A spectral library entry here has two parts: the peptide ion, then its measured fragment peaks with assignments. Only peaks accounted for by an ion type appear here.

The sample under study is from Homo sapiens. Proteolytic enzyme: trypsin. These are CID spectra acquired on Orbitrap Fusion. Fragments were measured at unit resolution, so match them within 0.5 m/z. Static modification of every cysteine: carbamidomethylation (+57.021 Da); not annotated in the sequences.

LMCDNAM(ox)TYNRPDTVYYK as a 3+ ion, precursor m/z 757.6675
217.22 17 a2
245.06 6 b2
521.37 4 y8^2
660.30 13 y10^2
673.39 6 y5
676.74 32 y16^3
720.00 11 y17^3
742.32 6 b12^2
784.02 9 y12^2
819.68 7 y13^2
876.70 15 y14^2
934.25 23 y15^2
1005.19 8 y16-H2O^2
1014.30 100 y16^2
1079.77 12 y17^2
How sure: 99%